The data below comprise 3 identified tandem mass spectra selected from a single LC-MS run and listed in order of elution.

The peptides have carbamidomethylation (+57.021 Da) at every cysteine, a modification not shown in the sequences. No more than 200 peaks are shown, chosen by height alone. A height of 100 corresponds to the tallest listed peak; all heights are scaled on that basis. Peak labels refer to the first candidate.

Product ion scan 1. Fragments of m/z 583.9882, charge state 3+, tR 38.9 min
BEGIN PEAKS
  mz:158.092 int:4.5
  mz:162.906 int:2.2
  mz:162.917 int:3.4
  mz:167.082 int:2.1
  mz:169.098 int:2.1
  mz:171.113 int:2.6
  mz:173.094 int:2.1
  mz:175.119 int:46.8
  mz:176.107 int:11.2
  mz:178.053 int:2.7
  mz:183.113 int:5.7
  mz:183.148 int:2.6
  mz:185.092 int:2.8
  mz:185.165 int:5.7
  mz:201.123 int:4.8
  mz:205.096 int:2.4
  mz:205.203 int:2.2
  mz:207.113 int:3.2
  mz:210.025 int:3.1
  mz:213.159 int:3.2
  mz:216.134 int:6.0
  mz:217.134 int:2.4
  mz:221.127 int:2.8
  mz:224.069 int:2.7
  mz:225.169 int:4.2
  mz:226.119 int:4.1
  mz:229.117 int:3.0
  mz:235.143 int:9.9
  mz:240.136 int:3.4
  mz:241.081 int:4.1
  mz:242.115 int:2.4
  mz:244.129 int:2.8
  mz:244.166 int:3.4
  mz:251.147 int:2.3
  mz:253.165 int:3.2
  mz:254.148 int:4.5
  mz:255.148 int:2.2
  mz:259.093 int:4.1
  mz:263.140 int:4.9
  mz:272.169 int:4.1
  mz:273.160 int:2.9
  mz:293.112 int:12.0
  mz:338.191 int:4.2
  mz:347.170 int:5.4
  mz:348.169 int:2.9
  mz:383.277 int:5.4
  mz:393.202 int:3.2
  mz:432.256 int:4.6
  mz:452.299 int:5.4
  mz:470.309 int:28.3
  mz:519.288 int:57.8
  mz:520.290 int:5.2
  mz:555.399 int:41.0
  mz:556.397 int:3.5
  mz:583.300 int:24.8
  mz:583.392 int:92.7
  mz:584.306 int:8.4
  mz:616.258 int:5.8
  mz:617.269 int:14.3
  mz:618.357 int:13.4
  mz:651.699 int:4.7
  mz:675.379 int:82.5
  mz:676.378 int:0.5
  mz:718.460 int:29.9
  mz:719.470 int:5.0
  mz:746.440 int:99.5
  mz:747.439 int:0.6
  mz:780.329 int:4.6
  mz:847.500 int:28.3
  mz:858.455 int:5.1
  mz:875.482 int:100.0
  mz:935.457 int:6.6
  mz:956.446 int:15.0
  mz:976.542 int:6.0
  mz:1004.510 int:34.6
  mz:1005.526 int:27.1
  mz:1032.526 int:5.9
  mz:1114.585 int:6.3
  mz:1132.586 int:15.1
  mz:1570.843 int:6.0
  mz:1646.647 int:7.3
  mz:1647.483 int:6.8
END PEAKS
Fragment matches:
875.482 → precursor 2+
675.379 → y6
519.288 → y4
175.119 → y1
1004.510 → y9
470.309 → b4
1132.586 → b10
618.357 → y5
293.112 → internal YE
1114.585 → b10-H2O
216.134 → internal SK
183.113 → internal IS-H2O
383.277 → b3
452.299 → b4-H2O
520.290 → y4 isotope
201.123 → internal IS
432.256 → y3
158.092 → y1-NH3
338.191 → y6 2+
259.093 → internal EE
226.119 → internal GVS-H2O
241.081 → internal EE-H2O
253.165 → b2-NH3
244.129 → internal GVS
251.147 → y4-H2O 2+
676.378 → y6 isotope
Sequences that fit:
- RLISLYEEAGVSKER 99%
Order not fixed by the main ion series: R1-I3, L5-Y6, E7-A9, K13-E14

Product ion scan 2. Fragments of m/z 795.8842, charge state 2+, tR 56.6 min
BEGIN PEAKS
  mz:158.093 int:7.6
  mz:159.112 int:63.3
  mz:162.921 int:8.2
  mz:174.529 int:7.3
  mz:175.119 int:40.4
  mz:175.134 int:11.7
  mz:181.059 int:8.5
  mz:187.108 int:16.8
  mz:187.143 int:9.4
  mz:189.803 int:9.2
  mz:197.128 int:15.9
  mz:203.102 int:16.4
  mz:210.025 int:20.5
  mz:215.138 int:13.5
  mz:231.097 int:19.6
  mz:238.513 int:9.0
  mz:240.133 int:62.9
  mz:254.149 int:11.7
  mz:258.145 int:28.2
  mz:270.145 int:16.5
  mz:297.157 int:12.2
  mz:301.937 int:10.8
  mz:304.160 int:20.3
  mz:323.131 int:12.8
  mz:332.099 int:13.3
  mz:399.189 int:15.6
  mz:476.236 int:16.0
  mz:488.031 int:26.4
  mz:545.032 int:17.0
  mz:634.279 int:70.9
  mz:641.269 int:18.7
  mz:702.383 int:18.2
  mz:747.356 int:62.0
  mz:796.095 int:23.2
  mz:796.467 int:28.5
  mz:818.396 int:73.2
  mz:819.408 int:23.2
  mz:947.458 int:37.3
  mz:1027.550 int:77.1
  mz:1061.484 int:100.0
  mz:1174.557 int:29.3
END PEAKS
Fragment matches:
1061.484 → y9
818.396 → y7
634.279 → y5
159.112 → a2
747.356 → y6
175.119 → y1
947.458 → y8
1174.557 → y10
304.160 → y2
231.097 → internal TE
187.108 → b2
270.145 → b3-H2O
203.102 → internal TE-CO
399.189 → b4-H2O
158.093 → y1-NH3
Sequences that fit:
- SVTELNEALSNEER 99%
Order not fixed by the main ion series: S1-V2, T3-E4, S10-E12

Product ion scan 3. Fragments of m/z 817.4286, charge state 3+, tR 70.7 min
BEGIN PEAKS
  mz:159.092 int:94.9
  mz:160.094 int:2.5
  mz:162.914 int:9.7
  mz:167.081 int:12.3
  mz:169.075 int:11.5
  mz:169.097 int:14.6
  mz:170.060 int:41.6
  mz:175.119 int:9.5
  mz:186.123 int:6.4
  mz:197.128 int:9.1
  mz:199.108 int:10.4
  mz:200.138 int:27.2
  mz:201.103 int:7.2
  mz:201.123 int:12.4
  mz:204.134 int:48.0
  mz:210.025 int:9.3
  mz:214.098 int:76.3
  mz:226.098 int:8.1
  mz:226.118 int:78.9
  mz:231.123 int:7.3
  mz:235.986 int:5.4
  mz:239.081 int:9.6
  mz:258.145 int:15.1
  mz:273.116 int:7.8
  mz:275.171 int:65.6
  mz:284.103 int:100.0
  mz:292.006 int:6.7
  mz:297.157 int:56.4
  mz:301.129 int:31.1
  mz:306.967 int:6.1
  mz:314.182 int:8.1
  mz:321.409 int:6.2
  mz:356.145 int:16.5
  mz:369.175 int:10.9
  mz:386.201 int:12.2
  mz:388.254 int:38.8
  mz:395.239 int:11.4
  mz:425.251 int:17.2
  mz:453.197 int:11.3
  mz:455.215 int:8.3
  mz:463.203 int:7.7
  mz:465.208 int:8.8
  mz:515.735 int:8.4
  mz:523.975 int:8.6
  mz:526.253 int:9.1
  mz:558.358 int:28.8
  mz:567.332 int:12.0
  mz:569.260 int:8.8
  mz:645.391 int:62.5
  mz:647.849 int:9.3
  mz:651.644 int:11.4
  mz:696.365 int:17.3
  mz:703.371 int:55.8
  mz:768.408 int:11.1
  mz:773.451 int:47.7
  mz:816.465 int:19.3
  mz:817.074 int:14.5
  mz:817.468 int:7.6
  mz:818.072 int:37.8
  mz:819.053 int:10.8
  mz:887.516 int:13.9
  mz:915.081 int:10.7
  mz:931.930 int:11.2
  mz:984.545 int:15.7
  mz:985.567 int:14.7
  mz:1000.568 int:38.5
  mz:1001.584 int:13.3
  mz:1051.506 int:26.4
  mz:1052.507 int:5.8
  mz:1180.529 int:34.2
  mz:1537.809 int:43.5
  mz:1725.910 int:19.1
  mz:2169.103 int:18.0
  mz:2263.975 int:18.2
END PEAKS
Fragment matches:
284.103 → b2-NH3
159.092 → Imm-W
275.171 → y3
645.391 → y7
297.157 → internal PQA
204.134 → y2
773.451 → y8
388.254 → y4
1000.568 → y10
301.129 → b2
558.358 → y6
1725.910 → y17
425.251 → internal PQAK
356.145 → internal PEE
258.145 → y3-NH3
386.201 → internal LQSG
369.175 → internal PSSP
569.260 → internal PEEVN
455.215 → internal PEEV
273.116 → internal QSG
186.123 → y2-H2O
160.094 → Imm-W isotope
Sequences that fit:
- WNPQAKPSSPEEVNLQSGIIAGK 90%
Order not fixed by the main ion series: W1-N2, P3-K6, P7-V13, N14-L15, G18-I19, G22-K23

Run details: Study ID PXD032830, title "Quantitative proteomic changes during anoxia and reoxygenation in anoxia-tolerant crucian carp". The sample: organism: Carassius carassius. For digestion, trypsin was used. Which instrument? Q Exactive.